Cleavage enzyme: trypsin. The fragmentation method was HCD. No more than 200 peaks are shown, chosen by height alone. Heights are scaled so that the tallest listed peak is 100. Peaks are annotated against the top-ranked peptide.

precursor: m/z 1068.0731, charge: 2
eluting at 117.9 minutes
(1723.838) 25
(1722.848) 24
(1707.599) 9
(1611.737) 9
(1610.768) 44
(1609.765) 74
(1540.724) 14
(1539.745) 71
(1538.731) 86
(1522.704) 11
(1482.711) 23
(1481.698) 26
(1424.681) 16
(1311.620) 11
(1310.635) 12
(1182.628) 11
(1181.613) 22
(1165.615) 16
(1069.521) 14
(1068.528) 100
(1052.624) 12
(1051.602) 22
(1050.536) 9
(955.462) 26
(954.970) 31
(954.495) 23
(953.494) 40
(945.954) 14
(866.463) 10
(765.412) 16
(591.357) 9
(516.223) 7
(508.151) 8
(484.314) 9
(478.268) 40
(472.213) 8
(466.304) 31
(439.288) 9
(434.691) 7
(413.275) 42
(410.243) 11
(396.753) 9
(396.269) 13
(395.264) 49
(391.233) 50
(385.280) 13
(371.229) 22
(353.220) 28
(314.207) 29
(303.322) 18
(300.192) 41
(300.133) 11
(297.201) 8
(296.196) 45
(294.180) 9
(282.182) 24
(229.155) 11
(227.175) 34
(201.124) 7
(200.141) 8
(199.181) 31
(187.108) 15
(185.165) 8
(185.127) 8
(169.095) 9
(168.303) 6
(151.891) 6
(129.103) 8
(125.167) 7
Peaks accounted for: 294.180 y2 +FK; 391.233 y3 +P; 478.268 y4 +S; 591.357 y5 +L; 765.412 y7 +SS; 866.463 y8 +T; 953.494 y9 +S; 1181.613 y11 +LD; 1310.635 y12 +E; 1424.681 y13 +N; 1481.698 y14 +G; 1538.731 y15 +G; 1609.765 y16 +A; 1722.848 y17 +L; 954.970 y19^2 +SV; 227.175 b2 +II; 314.207 b3 +S; 413.275 b4 +V; 129.103 y1-18; 296.196 b3-18; 395.264 b4-18; 1165.615 b12-17; 199.181 a2; 385.280 a4; 169.095 SV-18 internal; 185.127 LA internal; 187.108 SV internal; 201.124 IS internal; 282.182 ISV-18 internal; 300.192 ISV internal; 371.229 SVLA internal; 297.201 b3-18 iso1; 396.269 b4-18 iso1; 954.495 y9 iso1; 1482.711 y14 iso1; 1539.745 y15 iso1; 1610.768 y16 iso1; 1723.838 y17 iso1
Best hit: IISVLAGGNELDSTSSLSPFK
Posterior probability: 90%
Modified residues: none
Molecular formula: C94H155N23O33
Calculated mass: 2134.1158 Da
Precursor mass error: +7.4 ppm
Explained intensity: 70%
Backbone bonds with an ion: 16 of 20
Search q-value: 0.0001
Neutral mass: 2134.132 Da
Order not shown by the fragments: L11-D12, F20-K21